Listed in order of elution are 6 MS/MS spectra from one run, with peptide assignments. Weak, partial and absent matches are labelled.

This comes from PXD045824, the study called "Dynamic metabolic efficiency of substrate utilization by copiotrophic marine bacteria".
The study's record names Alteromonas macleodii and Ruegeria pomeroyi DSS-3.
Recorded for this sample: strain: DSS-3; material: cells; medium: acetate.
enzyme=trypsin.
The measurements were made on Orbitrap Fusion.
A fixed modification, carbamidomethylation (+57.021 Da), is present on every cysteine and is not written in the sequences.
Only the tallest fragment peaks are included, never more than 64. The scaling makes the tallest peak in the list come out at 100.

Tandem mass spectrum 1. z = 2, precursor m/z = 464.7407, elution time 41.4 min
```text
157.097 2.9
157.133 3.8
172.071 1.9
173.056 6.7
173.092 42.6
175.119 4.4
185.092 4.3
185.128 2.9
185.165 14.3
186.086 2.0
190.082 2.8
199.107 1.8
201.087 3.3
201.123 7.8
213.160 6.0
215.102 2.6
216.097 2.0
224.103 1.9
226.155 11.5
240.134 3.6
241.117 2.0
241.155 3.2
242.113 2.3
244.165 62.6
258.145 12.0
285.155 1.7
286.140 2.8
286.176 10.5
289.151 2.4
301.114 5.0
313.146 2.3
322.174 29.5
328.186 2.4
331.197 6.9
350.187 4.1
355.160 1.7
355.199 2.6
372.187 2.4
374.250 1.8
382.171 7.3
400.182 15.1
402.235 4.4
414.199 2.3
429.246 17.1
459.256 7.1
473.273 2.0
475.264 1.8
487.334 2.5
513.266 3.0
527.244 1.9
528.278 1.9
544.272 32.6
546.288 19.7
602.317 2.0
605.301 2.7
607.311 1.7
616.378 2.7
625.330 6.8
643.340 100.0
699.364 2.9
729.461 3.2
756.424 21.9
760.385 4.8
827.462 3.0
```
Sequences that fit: {"N[Deamidated]GIPSGASPK": 0.98}
Calculated mass: 927.4662 Da | Mass error: +0.7 ppm | Intensity explained: 59%
Assignments:
```text
157.097 2.9 "int PS-CO"
157.133 3.8 "unassigned"
172.071 1.9 "unassigned"
173.056 6.7 "b2"
173.092 42.6 "unassigned"
175.119 4.4 "unassigned"
185.092 4.3 "int PS"
185.128 2.9 "unassigned"
185.165 14.3 "unassigned"
186.086 2.0 "unassigned"
190.082 2.8 "unassigned"
199.107 1.8 "unassigned"
201.087 3.3 "unassigned"
201.123 7.8 "unassigned"
213.160 6.0 "unassigned"
215.102 2.6 "unassigned"
216.097 2.0 "int SGA"
224.103 1.9 "int PSG-H2O"
226.155 11.5 "y2-H2O"
240.134 3.6 "unassigned"
241.117 2.0 "unassigned"
241.155 3.2 "unassigned"
242.113 2.3 "int PSG"
244.165 62.6 "y2"
258.145 12.0 "a3"
285.155 1.7 "unassigned"
286.140 2.8 "b3"
286.176 10.5 "unassigned"
289.151 2.4 "unassigned"
301.114 5.0 "unassigned"
313.146 2.3 "unassigned"
322.174 29.5 "y7^2+"
328.186 2.4 "unassigned"
331.197 6.9 "y3"
350.187 4.1 "unassigned"
355.160 1.7 "unassigned"
355.199 2.6 "int GIPS"
372.187 2.4 "unassigned"
374.250 1.8 "unassigned"
382.171 7.3 "unassigned"
400.182 15.1 "int PSGAS"
402.235 4.4 "y4"
414.199 2.3 "unassigned"
429.246 17.1 "unassigned"
459.256 7.1 "y5"
473.273 2.0 "unassigned"
475.264 1.8 "unassigned"
487.334 2.5 "unassigned"
513.266 3.0 "unassigned"
527.244 1.9 "b6"
528.278 1.9 "y6-H2O"
544.272 32.6 "unassigned"
546.288 19.7 "y6"
602.317 2.0 "unassigned"
605.301 2.7 "unassigned"
607.311 1.7 "unassigned"
616.378 2.7 "unassigned"
625.330 6.8 "y7-H2O"
643.340 100.0 "y7"
699.364 2.9 "unassigned"
729.461 3.2 "unassigned"
756.424 21.9 "y8"
760.385 4.8 "unassigned"
827.462 3.0 "unassigned"
```

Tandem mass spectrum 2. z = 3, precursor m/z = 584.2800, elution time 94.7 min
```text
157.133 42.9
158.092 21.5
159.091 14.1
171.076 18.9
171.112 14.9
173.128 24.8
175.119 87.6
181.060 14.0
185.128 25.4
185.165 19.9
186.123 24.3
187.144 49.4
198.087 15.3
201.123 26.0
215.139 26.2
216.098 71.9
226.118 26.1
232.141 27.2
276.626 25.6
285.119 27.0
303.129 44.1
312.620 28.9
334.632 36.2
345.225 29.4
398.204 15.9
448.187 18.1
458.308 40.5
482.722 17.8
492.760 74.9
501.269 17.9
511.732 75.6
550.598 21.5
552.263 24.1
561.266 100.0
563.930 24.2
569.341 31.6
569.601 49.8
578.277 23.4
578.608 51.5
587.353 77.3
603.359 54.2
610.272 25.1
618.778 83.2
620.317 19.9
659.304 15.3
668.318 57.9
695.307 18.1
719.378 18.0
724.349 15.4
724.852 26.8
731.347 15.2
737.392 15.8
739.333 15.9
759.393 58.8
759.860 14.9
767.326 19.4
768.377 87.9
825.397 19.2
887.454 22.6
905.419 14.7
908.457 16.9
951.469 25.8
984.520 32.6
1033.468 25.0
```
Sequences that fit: {"TNSIVDVPQGDELLGR with a calcium ion in place of two protons (+37.947 Da); the site is not settled": 0.90}
Assignments:
```text
157.133 42.9 "unassigned"
158.092 21.5 "y1-NH3"
159.091 14.1 "unassigned"
171.076 18.9 "unassigned"
171.112 14.9 "int LG"
173.128 24.8 "int SI-CO"
175.119 87.6 "y1"
181.060 14.0 "unassigned"
185.128 25.4 "unassigned"
185.165 19.9 "unassigned"
186.123 24.3 "unassigned"
187.144 49.4 "unassigned"
198.087 15.3 "b2-H2O"
201.123 26.0 "int SI"
215.139 26.2 "unassigned"
216.098 71.9 "b2"
226.118 26.1 "int PQ"
232.141 27.2 "y2"
276.626 25.6 "unassigned"
285.119 27.0 "b3-H2O"
303.129 44.1 "b3"
312.620 28.9 "unassigned"
334.632 36.2 "unassigned"
345.225 29.4 "y3"
398.204 15.9 "b4-H2O"
448.187 18.1 "unassigned"
458.308 40.5 "y4"
482.722 17.8 "unassigned"
492.760 74.9 "y9^2+"
501.269 17.9 "unassigned"
511.732 75.6 "unassigned"
550.598 21.5 "y15^3+"
552.263 24.1 "unassigned"
561.266 100.0 "unassigned"
563.930 24.2 "unassigned"
569.341 31.6 "y5-H2O"
569.601 49.8 "unassigned"
578.277 23.4 "p-H2O^3+"
578.608 51.5 "p-NH3^3+"
587.353 77.3 "y5"
603.359 54.2 "unassigned"
610.272 25.1 "y11-NH3^2+"
618.778 83.2 "y11^2+"
620.317 19.9 "unassigned"
659.304 15.3 "y12-H2O^2+"
668.318 57.9 "y12^2+"
695.307 18.1 "unassigned"
719.378 18.0 "unassigned"
724.349 15.4 "unassigned"
724.852 26.8 "y13^2+"
731.347 15.2 "unassigned"
737.392 15.8 "unassigned"
739.333 15.9 "a7"
759.393 58.8 "y7"
759.860 14.9 "y14-NH3^2+"
767.326 19.4 "b7"
768.377 87.9 "y14^2+"
825.397 19.2 "y15^2+"
887.454 22.6 "y8"
905.419 14.7 "unassigned"
908.457 16.9 "unassigned"
951.469 25.8 "unassigned"
984.520 32.6 "y9"
1033.468 25.0 "unassigned"
```

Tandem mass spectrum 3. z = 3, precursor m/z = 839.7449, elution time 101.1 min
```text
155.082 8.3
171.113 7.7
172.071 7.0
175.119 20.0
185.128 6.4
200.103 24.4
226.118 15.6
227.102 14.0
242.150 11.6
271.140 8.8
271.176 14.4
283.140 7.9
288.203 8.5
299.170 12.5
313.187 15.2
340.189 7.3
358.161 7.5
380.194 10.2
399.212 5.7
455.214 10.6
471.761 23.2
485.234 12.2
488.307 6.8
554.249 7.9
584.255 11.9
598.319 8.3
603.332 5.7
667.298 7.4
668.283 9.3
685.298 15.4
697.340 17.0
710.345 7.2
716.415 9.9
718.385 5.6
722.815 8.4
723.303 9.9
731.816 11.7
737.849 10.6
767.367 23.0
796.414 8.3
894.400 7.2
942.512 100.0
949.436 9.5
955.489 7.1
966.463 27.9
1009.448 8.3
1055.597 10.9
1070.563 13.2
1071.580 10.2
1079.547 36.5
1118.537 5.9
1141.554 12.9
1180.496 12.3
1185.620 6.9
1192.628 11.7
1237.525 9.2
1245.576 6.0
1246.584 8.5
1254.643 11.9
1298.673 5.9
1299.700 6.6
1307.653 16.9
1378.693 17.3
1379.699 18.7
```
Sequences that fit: {"GNN[Deamidated]GGQRPPEGDGPQIPEIDELVK": 0.85}
Calculated mass: 2516.2143 Da | Mass error: -0.6 ppm | Intensity explained: 39%
Assignments:
```text
155.082 8.3 "unassigned"
171.113 7.7 "unassigned"
172.071 7.0 "b2"
175.119 20.0 "unassigned"
185.128 6.4 "unassigned"
200.103 24.4 "unassigned"
226.118 15.6 "unassigned"
227.102 14.0 "unassigned"
242.150 11.6 "unassigned"
271.140 8.8 "unassigned"
271.176 14.4 "unassigned"
283.140 7.9 "int GPQ"
288.203 8.5 "unassigned"
299.170 12.5 "unassigned"
313.187 15.2 "unassigned"
340.189 7.3 "int IPE"
358.161 7.5 "int EID"
380.194 10.2 "unassigned"
399.212 5.7 "int GGQR"
455.214 10.6 "int PEID"
471.761 23.2 "y8^2+"
485.234 12.2 "unassigned"
488.307 6.8 "y4"
554.249 7.9 "unassigned"
584.255 11.9 "int PEIDE"
598.319 8.3 "unassigned"
603.332 5.7 "y5"
667.298 7.4 "b7-H2O"
668.283 9.3 "b7-NH3"
685.298 15.4 "b7"
697.340 17.0 "int PEIDEL"
710.345 7.2 "unassigned"
716.415 9.9 "y6"
718.385 5.6 "unassigned"
722.815 8.4 "b15-H2O^2+"
723.303 9.9 "b15-NH3^2+"
731.816 11.7 "b15^2+"
737.849 10.6 "unassigned"
767.367 23.0 "unassigned"
796.414 8.3 "unassigned"
894.400 7.2 "unassigned"
942.512 100.0 "y8"
949.436 9.5 "b19-NH3^2+"
955.489 7.1 "unassigned"
966.463 27.9 "unassigned"
1009.448 8.3 "unassigned"
1055.597 10.9 "y9"
1070.563 13.2 "unassigned"
1071.580 10.2 "unassigned"
1079.547 36.5 "unassigned"
1118.537 5.9 "unassigned"
1141.554 12.9 "unassigned"
1180.496 12.3 "b12"
1185.620 6.9 "unassigned"
1192.628 11.7 "unassigned"
1237.525 9.2 "b13"
1245.576 6.0 "unassigned"
1246.584 8.5 "unassigned"
1254.643 11.9 "unassigned"
1298.673 5.9 "unassigned"
1299.700 6.6 "unassigned"
1307.653 16.9 "unassigned"
1378.693 17.3 "unassigned"
1379.699 18.7 "unassigned"
```

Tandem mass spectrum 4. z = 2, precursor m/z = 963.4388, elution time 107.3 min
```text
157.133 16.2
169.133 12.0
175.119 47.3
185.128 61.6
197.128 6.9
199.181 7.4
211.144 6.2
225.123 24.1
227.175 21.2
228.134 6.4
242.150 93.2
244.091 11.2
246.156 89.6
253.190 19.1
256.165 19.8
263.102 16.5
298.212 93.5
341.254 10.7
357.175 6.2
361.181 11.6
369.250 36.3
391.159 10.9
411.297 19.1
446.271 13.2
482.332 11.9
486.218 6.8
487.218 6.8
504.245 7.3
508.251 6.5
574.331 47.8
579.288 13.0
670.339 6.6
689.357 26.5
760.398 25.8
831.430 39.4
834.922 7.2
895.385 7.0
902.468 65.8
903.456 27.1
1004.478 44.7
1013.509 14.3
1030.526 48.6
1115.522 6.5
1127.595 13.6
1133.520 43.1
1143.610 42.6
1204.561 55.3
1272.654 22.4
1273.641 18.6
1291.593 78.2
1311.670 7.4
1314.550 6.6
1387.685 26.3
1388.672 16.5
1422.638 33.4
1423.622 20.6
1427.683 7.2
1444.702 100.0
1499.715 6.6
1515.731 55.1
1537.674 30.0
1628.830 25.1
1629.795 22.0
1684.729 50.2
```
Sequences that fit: {"LQFDMSAETD[Dehydrated]AGVAFDAR": 0.65, "LQFDMSAET[Dehydrated]DAGVAFDAR": 0.20}
Assignments for the first candidate:
```text
157.133 16.2 "unassigned"
169.133 12.0 "unassigned"
175.119 47.3 "y1"
185.128 61.6 "unassigned"
197.128 6.9 "unassigned"
199.181 7.4 "unassigned"
211.144 6.2 "unassigned"
225.123 24.1 "b2-NH3"
227.175 21.2 "unassigned"
228.134 6.4 "int AGV"
242.150 93.2 "b2"
244.091 11.2 "unassigned"
246.156 89.6 "y2"
253.190 19.1 "unassigned"
256.165 19.8 "unassigned"
263.102 16.5 "unassigned"
298.212 93.5 "unassigned"
341.254 10.7 "unassigned"
357.175 6.2 "unassigned"
361.181 11.6 "y3"
369.250 36.3 "unassigned"
391.159 10.9 "int QFD"
411.297 19.1 "unassigned"
446.271 13.2 "unassigned"
482.332 11.9 "unassigned"
486.218 6.8 "unassigned"
487.218 6.8 "b4-NH3"
504.245 7.3 "b4"
508.251 6.5 "y4"
574.331 47.8 "unassigned"
579.288 13.0 "y5"
670.339 6.6 "unassigned"
689.357 26.5 "unassigned"
760.398 25.8 "unassigned"
831.430 39.4 "unassigned"
834.922 7.2 "unassigned"
895.385 7.0 "unassigned"
902.468 65.8 "unassigned"
903.456 27.1 "unassigned"
1004.478 44.7 "y10"
1013.509 14.3 "unassigned"
1030.526 48.6 "unassigned"
1115.522 6.5 "unassigned"
1127.595 13.6 "unassigned"
1133.520 43.1 "y11"
1143.610 42.6 "unassigned"
1204.561 55.3 "y12"
1272.654 22.4 "unassigned"
1273.641 18.6 "unassigned"
1291.593 78.2 "y13"
1311.670 7.4 "unassigned"
1314.550 6.6 "unassigned"
1387.685 26.3 "unassigned"
1388.672 16.5 "unassigned"
1422.638 33.4 "y14"
1423.622 20.6 "unassigned"
1427.683 7.2 "unassigned"
1444.702 100.0 "unassigned"
1499.715 6.6 "unassigned"
1515.731 55.1 "unassigned"
1537.674 30.0 "unassigned"
1628.830 25.1 "unassigned"
1629.795 22.0 "unassigned"
1684.729 50.2 "y16"
```

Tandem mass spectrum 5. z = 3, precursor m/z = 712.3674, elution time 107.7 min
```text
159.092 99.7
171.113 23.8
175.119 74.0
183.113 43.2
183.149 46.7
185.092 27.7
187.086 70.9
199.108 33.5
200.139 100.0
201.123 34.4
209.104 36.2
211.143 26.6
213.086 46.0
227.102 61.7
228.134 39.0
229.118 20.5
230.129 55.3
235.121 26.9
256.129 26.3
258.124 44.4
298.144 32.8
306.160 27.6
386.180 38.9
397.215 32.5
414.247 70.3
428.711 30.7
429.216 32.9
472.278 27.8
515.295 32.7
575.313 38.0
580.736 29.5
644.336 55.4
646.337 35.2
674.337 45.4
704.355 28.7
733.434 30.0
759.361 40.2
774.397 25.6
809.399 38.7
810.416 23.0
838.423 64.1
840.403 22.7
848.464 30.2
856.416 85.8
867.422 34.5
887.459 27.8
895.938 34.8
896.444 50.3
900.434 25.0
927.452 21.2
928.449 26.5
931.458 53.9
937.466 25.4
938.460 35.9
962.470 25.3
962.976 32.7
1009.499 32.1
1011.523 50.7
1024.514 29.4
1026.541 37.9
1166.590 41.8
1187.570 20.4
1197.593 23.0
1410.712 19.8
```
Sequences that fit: {"LPPEAVMMVAAHNDDLIAAR picked at isotope +1": 0.80}
Assignments:
```text
159.092 99.7 "unassigned"
171.113 23.8 "unassigned"
175.119 74.0 "y1"
183.113 43.2 "unassigned"
183.149 46.7 "a2"
185.092 27.7 "unassigned"
187.086 70.9 "unassigned"
199.108 33.5 "unassigned"
200.139 100.0 "unassigned"
201.123 34.4 "unassigned"
209.104 36.2 "unassigned"
211.143 26.6 "b2"
213.086 46.0 "unassigned"
227.102 61.7 "unassigned"
228.134 39.0 "unassigned"
229.118 20.5 "unassigned"
230.129 55.3 "unassigned"
235.121 26.9 "unassigned"
256.129 26.3 "unassigned"
258.124 44.4 "unassigned"
298.144 32.8 "unassigned"
306.160 27.6 "unassigned"
386.180 38.9 "unassigned"
397.215 32.5 "unassigned"
414.247 70.3 "unassigned"
428.711 30.7 "unassigned"
429.216 32.9 "unassigned"
472.278 27.8 "unassigned"
515.295 32.7 "unassigned"
575.313 38.0 "unassigned"
580.736 29.5 "unassigned"
644.336 55.4 "unassigned"
646.337 35.2 "unassigned"
674.337 45.4 "y19^3+"
704.355 28.7 "unassigned"
733.434 30.0 "unassigned"
759.361 40.2 "unassigned"
774.397 25.6 "unassigned"
809.399 38.7 "unassigned"
810.416 23.0 "unassigned"
838.423 64.1 "unassigned"
840.403 22.7 "unassigned"
848.464 30.2 "unassigned"
856.416 85.8 "unassigned"
867.422 34.5 "unassigned"
887.459 27.8 "y8"
895.938 34.8 "unassigned"
896.444 50.3 "unassigned"
900.434 25.0 "b17-H2O^2+"
927.452 21.2 "unassigned"
928.449 26.5 "unassigned"
931.458 53.9 "unassigned"
937.466 25.4 "unassigned"
938.460 35.9 "unassigned"
962.470 25.3 "y18^2+"
962.976 32.7 "y18^2+ 13C"
1009.499 32.1 "unassigned"
1011.523 50.7 "unassigned"
1024.514 29.4 "y9"
1026.541 37.9 "unassigned"
1166.590 41.8 "y11"
1187.570 20.4 "unassigned"
1197.593 23.0 "unassigned"
1410.712 19.8 "unassigned"
```

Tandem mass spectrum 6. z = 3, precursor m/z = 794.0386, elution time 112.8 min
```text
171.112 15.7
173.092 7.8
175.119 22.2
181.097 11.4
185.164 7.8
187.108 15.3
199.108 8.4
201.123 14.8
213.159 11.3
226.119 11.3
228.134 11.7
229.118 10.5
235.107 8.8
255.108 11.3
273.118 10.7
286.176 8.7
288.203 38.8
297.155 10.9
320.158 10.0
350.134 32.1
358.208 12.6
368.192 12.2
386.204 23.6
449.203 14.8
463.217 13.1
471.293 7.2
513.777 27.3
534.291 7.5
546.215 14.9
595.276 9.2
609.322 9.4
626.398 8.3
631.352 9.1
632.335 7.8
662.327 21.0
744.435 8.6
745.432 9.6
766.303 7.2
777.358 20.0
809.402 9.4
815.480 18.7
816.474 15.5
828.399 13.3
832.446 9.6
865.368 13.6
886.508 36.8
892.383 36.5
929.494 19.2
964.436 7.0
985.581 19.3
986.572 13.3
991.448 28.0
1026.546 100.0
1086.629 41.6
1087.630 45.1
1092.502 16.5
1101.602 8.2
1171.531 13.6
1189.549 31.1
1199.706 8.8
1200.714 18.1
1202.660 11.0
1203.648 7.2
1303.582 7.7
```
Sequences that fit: {"VGYVD[Dehydrated]GEYVLNPTVDDMQDLR": 0.75, "VGYVDGE[Dehydrated]YVLNPTVDDMQDLR": 0.05}
Assignments for the first candidate:
```text
171.112 15.7 "unassigned"
173.092 7.8 "unassigned"
175.119 22.2 "y1"
181.097 11.4 "unassigned"
185.164 7.8 "unassigned"
187.108 15.3 "unassigned"
199.108 8.4 "unassigned"
201.123 14.8 "unassigned"
213.159 11.3 "unassigned"
226.119 11.3 "unassigned"
228.134 11.7 "unassigned"
229.118 10.5 "unassigned"
235.107 8.8 "unassigned"
255.108 11.3 "unassigned"
273.118 10.7 "unassigned"
286.176 8.7 "unassigned"
288.203 38.8 "y2"
297.155 10.9 "unassigned"
320.158 10.0 "b3"
350.134 32.1 "int GEY"
358.208 12.6 "unassigned"
368.192 12.2 "unassigned"
386.204 23.6 "y3-NH3"
449.203 14.8 "int GEYV"
463.217 13.1 "unassigned"
471.293 7.2 "unassigned"
513.777 27.3 "unassigned"
534.291 7.5 "unassigned"
546.215 14.9 "unassigned"
595.276 9.2 "y10^2+"
609.322 9.4 "unassigned"
626.398 8.3 "unassigned"
631.352 9.1 "unassigned"
632.335 7.8 "unassigned"
662.327 21.0 "y5"
744.435 8.6 "unassigned"
745.432 9.6 "unassigned"
766.303 7.2 "unassigned"
777.358 20.0 "y6"
809.402 9.4 "unassigned"
815.480 18.7 "unassigned"
816.474 15.5 "unassigned"
828.399 13.3 "unassigned"
832.446 9.6 "unassigned"
865.368 13.6 "b8"
886.508 36.8 "unassigned"
892.383 36.5 "y7"
929.494 19.2 "unassigned"
964.436 7.0 "b9"
985.581 19.3 "unassigned"
986.572 13.3 "unassigned"
991.448 28.0 "y8"
1026.546 100.0 "unassigned"
1086.629 41.6 "unassigned"
1087.630 45.1 "unassigned"
1092.502 16.5 "y9"
1101.602 8.2 "unassigned"
1171.531 13.6 "y10-H2O"
1189.549 31.1 "y10"
1199.706 8.8 "unassigned"
1200.714 18.1 "unassigned"
1202.660 11.0 "unassigned"
1203.648 7.2 "unassigned"
1303.582 7.7 "y11"
```